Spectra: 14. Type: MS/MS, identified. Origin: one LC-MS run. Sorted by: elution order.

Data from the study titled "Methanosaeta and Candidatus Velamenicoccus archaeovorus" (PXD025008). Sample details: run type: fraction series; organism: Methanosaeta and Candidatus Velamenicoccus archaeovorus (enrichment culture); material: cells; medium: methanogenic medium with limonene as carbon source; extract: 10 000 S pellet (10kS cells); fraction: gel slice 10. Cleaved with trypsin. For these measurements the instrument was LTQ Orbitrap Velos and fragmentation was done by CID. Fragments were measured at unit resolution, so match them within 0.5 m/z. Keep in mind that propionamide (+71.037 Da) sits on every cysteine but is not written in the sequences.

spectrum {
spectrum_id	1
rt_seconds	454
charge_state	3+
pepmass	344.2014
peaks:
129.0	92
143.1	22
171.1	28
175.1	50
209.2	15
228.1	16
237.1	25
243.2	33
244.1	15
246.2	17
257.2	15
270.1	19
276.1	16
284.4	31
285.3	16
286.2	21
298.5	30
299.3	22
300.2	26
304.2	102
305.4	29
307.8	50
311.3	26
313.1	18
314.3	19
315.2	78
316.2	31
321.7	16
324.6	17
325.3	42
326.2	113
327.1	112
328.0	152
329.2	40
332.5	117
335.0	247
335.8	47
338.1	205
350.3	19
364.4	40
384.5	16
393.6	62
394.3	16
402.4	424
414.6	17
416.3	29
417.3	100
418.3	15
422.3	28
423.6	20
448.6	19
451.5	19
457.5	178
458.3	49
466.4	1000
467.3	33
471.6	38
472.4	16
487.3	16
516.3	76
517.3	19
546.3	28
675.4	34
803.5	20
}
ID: VKKEEIER
P(correct): 0.99
Interpreted peaks: 175.1 y1, 304.2 y2, 307.8 b5^2+, 364.4 b6^2+, 402.4 y6^2+, 417.3 y3, 418.3 y3 13C, 457.5 y7-H2O^2+, 466.4 y7^2+, 546.3 y4, 675.4 y5, 803.5 y6

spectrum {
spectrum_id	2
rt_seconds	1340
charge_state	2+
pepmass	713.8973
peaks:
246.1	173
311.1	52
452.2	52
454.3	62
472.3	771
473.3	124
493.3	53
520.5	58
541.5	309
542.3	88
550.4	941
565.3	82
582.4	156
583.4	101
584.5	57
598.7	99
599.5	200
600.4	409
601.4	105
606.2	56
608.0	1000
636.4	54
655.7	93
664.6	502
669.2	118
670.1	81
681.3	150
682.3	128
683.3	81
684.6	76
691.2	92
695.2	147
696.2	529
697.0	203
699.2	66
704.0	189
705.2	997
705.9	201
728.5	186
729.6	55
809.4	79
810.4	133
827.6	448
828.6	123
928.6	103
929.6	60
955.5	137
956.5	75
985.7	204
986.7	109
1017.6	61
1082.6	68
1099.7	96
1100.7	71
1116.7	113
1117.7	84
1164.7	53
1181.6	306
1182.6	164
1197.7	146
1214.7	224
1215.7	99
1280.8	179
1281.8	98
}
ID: VLDNGTVQKPEVK
P(correct): 0.99
Interpreted peaks: 246.1 y2, 454.3 y4-H2O, 472.3 y4, 473.3 y4 13C, 493.3 y9^2+, 541.5 y10-H2O^2+, 550.4 y10^2+, 600.4 y5 or b6, 608.0 y11^2+, 664.6 y12^2+, 681.3 b7-H2O, 705.2 p-H2O^2+, 728.5 y6, 729.6 y6 13C, 810.4 b8-NH3, 827.6 y7, 828.6 y7 13C, 928.6 y8, 929.6 y8 13C, 955.5 b9, 956.5 b9 13C, 985.7 y9, 986.7 y9 13C, 1082.6 y10-NH3, 1099.7 y10, 1100.7 y10 13C, 1164.7 b11-NH3, 1181.6 b11, 1182.6 b11 13C, 1197.7 y11-NH3, 1214.7 y11, 1215.7 y11 13C, 1280.8 b12, 1281.8 b12 13C

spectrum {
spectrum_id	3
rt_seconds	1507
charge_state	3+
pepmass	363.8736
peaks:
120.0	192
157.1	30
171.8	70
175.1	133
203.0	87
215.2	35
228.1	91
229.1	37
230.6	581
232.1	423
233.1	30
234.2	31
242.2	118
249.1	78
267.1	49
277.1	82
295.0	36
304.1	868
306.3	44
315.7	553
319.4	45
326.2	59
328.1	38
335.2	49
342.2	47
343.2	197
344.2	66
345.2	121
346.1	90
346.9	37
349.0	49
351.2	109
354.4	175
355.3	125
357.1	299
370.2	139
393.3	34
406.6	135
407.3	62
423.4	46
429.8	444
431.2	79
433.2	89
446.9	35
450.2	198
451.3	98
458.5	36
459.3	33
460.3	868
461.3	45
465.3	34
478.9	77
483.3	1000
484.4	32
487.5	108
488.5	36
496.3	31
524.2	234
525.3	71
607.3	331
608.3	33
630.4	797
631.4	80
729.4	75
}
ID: KGSPLFVEGR
P(correct): 0.99
Interpreted peaks: 120.0 immonium F, 157.1 y1-H2O, 175.1 y1, 230.6 y4^2+, 232.1 y2, 242.2 b5^2+, 304.1 y5^2+, 315.7 b6^2+, 343.2 y3-H2O, 370.2 b4, 429.8 b8^2+, 460.3 y4, 461.3 y4 13C, 465.3 b5-H2O, 483.3 b5, 484.4 b5 13C, 607.3 y5, 608.3 y5 13C, 630.4 b6, 631.4 b6 13C, 729.4 b7

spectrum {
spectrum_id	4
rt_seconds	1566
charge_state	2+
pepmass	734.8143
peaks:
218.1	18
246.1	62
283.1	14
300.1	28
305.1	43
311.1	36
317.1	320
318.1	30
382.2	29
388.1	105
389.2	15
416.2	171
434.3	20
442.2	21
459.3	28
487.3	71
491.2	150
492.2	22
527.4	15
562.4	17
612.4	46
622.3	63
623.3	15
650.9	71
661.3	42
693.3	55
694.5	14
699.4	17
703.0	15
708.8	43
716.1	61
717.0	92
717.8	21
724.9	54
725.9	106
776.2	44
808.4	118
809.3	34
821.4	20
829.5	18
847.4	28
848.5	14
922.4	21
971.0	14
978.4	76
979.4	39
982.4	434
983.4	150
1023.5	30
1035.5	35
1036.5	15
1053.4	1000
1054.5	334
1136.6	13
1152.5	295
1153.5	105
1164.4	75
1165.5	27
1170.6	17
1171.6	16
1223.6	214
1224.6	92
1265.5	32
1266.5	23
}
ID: CAAVACDAMGETGK
P(correct): 0.99
Interpreted peaks: 218.1 a2, 246.1 b2, 305.1 y3, 317.1 b3, 388.1 a4, 416.2 b4, 434.3 y4, 459.3 a5, 487.3 b5, 491.2 y5, 492.2 y5 13C, 612.4 y12^2+, 622.3 y6, 623.3 y6 13C, 661.3 b6, 693.3 y7, 694.5 y7 13C, 725.9 p-H2O^2+, 776.2 b7, 808.4 y8, 809.3 y8 13C, 847.4 b8, 848.5 b8 13C, 978.4 b9, 979.4 b9 13C, 982.4 y9, 983.4 y9 13C, 1053.4 y10, 1054.5 y10 13C, 1152.5 y11, 1153.5 y11 13C, 1164.4 b11, 1165.5 b11 13C, 1223.6 y12, 1224.6 y12 13C, 1265.5 b12, 1266.5 b12 13C

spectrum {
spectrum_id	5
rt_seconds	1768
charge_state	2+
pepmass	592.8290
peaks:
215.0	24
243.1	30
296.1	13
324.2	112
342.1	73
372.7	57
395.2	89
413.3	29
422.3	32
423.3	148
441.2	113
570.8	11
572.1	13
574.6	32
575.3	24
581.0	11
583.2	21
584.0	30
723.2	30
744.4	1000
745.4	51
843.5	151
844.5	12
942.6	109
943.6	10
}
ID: EIVVPTEQAAK
P(correct): 0.90
Interpreted peaks: 215.0 a2, 243.1 b2, 324.2 b3-H2O, 342.1 b3, 372.7 y7^2+, 413.3 a4, 422.3 y8^2+, 423.3 b4-H2O, 441.2 b4, 584.0 p-H2O^2+, 744.4 y7, 745.4 y7 13C, 843.5 y8, 844.5 y8 13C, 942.6 y9, 943.6 y9 13C

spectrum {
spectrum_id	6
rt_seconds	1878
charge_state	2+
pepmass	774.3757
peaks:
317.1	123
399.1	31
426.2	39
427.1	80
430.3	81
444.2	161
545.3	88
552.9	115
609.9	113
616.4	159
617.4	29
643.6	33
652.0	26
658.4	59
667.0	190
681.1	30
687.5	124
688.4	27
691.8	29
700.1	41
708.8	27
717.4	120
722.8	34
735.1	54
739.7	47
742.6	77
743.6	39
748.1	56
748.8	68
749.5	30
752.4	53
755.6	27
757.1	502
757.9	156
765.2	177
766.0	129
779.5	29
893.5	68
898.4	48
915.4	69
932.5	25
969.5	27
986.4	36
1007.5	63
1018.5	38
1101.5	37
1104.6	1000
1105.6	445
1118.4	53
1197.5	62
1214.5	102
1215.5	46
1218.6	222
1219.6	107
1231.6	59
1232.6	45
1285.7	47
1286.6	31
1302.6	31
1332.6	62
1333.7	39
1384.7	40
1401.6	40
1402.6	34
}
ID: NTNNPNNYADIAVK
P(correct): 0.99
Interpreted peaks: 317.1 y3, 426.2 b4-H2O, 427.1 b4-NH3, 430.3 y4, 444.2 b4, 545.3 y5, 552.9 y10^2+, 609.9 y11^2+, 616.4 y6, 617.4 y6 13C, 667.0 y12^2+, 717.4 y13^2+, 752.4 b7-NH3, 765.2 p-H2O^2+, 779.5 y7, 893.5 y8, 915.4 b8-NH3, 932.5 b8, 986.4 b9-NH3, 1007.5 y9, 1101.5 b10-NH3, 1104.6 y10, 1105.6 y10 13C, 1118.4 b10, 1214.5 b11-NH3, 1215.5 b11-NH3 13C, 1218.6 y11, 1219.6 y11 13C, 1231.6 b11, 1232.6 b11 13C, 1285.7 b12-NH3, 1286.6 b12-NH3 13C, 1302.6 b12, 1332.6 y12, 1333.7 y12 13C, 1384.7 b13-NH3, 1401.6 b13, 1402.6 b13 13C

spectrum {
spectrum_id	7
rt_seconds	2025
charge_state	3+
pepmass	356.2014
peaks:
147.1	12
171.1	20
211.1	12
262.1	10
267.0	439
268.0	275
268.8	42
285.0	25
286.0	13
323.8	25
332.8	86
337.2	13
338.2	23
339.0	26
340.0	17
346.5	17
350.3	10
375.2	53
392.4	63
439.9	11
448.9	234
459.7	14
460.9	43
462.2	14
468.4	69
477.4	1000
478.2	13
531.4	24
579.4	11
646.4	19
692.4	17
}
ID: LGIHDGVLDK
P(correct): 0.99
Interpreted peaks: 171.1 b2, 323.8 y6^2+, 375.2 y3, 392.4 y7^2+, 448.9 y8^2+, 460.9 b9^2+, 468.4 y9-H2O^2+, 477.4 y9^2+, 531.4 y5, 646.4 y6, 692.4 b7

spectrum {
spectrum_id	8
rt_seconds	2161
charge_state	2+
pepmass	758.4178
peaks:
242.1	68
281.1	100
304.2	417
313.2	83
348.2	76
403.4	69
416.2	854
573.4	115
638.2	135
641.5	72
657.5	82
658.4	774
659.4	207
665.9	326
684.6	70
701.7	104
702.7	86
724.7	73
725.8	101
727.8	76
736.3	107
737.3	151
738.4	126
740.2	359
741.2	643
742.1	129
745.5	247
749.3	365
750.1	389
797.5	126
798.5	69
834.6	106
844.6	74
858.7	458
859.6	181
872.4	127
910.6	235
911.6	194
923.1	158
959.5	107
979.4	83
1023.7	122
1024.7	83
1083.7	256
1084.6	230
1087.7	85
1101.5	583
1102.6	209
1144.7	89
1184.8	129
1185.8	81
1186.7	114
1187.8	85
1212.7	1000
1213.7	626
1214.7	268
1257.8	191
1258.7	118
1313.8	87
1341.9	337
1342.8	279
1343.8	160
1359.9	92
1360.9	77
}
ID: LQAYLLRPGAEER
P(correct): 0.99
Interpreted peaks: 242.1 b2, 304.2 y2, 313.2 b3, 416.2 y3-NH3, 638.2 y11^2+, 641.5 y6-NH3, 658.4 y6, 659.4 y6 13C, 684.6 b6-H2O, 749.3 p-H2O^2+, 858.7 b7, 859.6 b7 13C, 1083.7 b10, 1184.8 a11, 1186.7 y10-NH3, 1187.8 y10-NH3 13C, 1212.7 b11, 1213.7 b11 13C, 1341.9 b12, 1342.8 b12 13C

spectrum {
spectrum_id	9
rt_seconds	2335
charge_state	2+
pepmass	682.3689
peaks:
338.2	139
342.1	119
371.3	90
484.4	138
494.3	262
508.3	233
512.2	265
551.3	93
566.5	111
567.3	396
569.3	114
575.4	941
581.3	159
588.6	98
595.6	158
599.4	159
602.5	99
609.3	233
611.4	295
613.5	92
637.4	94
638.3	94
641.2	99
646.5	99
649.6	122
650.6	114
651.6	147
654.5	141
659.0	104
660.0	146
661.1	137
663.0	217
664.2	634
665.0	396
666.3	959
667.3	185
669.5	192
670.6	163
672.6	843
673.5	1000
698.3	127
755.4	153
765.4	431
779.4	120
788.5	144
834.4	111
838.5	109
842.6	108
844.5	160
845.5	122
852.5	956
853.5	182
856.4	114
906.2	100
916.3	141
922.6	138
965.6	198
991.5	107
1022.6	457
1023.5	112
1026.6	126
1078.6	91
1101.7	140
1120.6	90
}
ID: AAAGAGLSVGTGIYR
P(correct): 0.99
Interpreted peaks: 338.2 y2, 342.1 b5, 371.3 a6, 494.3 b7-H2O, 508.3 y4, 512.2 b7, 581.3 b8-H2O, 599.4 b8, 609.3 y5, 611.4 y13^2+, 666.3 y6, 667.3 y6 13C, 673.5 p-H2O^2+, 698.3 b9, 755.4 b10, 765.4 y7, 834.4 y8-H2O, 838.5 b11-H2O, 852.5 y8, 853.5 y8 13C, 856.4 b11, 965.6 y9, 1022.6 y10, 1023.5 y10 13C, 1026.6 b13

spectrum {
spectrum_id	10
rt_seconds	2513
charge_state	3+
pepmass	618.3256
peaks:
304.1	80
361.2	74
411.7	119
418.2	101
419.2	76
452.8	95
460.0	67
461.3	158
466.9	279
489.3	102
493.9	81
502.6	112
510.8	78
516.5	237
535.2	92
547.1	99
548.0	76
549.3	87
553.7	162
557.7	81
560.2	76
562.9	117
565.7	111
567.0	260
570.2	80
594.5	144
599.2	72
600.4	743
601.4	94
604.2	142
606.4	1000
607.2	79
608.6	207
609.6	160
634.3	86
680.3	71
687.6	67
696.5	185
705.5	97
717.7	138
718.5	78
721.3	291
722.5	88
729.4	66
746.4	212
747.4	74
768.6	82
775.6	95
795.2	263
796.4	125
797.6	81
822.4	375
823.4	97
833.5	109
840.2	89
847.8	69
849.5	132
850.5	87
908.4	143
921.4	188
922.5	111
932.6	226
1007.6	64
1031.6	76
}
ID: ITHLPTGLVVTCQDER
P(correct): 0.99
Interpreted peaks: 304.1 y2, 461.3 y7^2+, 466.9 b9^2+, 510.8 y8^2+, 516.5 b10^2+, 547.1 y4 or y14^3+, 567.0 b11^2+, 721.3 y5, 722.5 y5 13C, 775.6 b14^2+, 822.4 y6, 823.4 y6 13C, 833.5 b8, 840.2 b15^2+, 921.4 y7, 922.5 y7 13C, 932.6 b9, 1031.6 b10

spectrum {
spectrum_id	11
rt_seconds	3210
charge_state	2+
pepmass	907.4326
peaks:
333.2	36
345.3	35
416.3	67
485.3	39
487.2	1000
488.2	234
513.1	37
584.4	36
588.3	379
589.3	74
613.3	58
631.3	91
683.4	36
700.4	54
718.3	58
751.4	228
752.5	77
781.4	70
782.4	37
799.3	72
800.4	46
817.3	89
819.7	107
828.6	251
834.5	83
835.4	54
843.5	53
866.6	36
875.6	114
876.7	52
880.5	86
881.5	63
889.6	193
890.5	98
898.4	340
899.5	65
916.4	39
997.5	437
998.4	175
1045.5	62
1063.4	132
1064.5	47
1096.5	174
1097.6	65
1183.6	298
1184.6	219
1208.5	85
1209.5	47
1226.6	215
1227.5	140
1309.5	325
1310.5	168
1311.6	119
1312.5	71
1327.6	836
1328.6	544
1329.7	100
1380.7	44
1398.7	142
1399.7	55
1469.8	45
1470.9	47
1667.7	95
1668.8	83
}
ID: SAWASQSVVM(ox)YTPGWK
P(correct): 0.99
Interpreted peaks: 333.2 y2, 345.3 b3, 416.3 b4, 485.3 b5-H2O, 487.2 y4, 488.2 y4 13C, 588.3 y5, 589.3 y5 13C, 613.3 b6-H2O, 631.3 b6, 718.3 b7, 751.4 y6, 752.5 y6 13C, 799.3 b8-H2O, 817.3 b8, 828.6 y14^2+, 916.4 b9, 997.5 y8, 998.4 y8 13C, 1045.5 b10-H2O, 1063.4 b10, 1064.5 b10 13C, 1096.5 y9, 1097.6 y9 13C, 1183.6 y10, 1184.6 y10 13C, 1208.5 b11-H2O, 1226.6 b11, 1227.5 b11 13C, 1309.5 b12-H2O, 1311.6 y11, 1312.5 y11 13C, 1327.6 b12, 1328.6 b12 13C, 1380.7 y12-H2O, 1398.7 y12, 1399.7 y12 13C, 1469.8 y13, 1470.9 y13 13C, 1667.7 b15, 1668.8 b15 13C

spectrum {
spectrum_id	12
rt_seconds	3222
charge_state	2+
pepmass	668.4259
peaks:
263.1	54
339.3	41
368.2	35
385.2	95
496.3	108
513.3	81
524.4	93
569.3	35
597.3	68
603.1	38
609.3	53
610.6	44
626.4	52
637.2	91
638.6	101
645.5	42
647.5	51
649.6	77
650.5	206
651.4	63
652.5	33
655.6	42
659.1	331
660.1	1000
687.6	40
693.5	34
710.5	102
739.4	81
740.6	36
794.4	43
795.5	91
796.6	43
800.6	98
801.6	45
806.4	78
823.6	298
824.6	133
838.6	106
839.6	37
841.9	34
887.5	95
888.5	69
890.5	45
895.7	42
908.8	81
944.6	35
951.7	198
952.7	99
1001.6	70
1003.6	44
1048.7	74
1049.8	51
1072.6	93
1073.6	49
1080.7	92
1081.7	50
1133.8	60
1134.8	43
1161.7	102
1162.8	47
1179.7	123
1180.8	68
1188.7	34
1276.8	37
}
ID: RVEIVILPQLR
P(correct): 0.99
Interpreted peaks: 368.2 b3-NH3, 385.2 b3, 496.3 y4-NH3, 513.3 y4, 569.3 a5, 597.3 b5, 609.3 y5-NH3, 626.4 y5, 659.1 p-H2O^2+, 693.5 b6-NH3, 710.5 b6, 739.4 y6, 740.6 y6 13C, 795.5 a7, 823.6 b7, 824.6 b7 13C, 838.6 y7, 839.6 y7 13C, 951.7 y8, 952.7 y8 13C, 1048.7 b9, 1049.8 b9 13C, 1080.7 y9, 1081.7 y9 13C, 1133.8 a10, 1161.7 b10, 1179.7 y10, 1180.8 y10 13C

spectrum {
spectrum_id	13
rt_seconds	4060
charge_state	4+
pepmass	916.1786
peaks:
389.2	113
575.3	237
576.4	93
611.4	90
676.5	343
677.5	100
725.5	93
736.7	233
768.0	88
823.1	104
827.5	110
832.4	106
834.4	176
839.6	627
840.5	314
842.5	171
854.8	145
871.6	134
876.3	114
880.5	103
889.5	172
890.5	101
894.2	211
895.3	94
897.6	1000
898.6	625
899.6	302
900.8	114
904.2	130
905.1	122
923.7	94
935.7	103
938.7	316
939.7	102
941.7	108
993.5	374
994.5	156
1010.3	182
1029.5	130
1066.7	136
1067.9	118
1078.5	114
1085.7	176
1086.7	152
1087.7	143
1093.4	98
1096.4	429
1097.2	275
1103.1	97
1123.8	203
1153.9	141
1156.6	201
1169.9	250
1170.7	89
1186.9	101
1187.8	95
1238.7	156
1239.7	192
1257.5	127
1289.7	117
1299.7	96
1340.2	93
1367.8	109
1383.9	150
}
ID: GSIQNHFIPSGWM(ox)GDYSDLKIDVGSTDNPYFGK
P(correct): 0.98
Interpreted peaks: 611.4 y5, 725.5 y6, 736.7 b13^2+, 842.5 y22^3+, 880.5 b8-NH3, 897.6 b8, 898.6 b8 13C, 904.2 b16^2+, 938.7 b17-H2O^2+, 941.7 y8 or b26^3+, 1010.3 y18^2+, 1085.7 y10, 1086.7 y10 13C, 1096.4 y20^2+, 1153.9 b31^3+, 1169.9 y21^2+, 1239.7 b22^2+, 1299.7 y12

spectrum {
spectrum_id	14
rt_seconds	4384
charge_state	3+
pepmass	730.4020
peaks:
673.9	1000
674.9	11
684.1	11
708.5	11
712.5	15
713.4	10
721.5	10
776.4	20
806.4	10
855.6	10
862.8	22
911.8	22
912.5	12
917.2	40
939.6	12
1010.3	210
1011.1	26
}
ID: GIPVVFLSVLAQKEDIEM(ox)GK
P(correct): 0.90
Interpreted peaks: 673.9 y18^3+, 862.8 y15^2+, 1010.3 y18^2+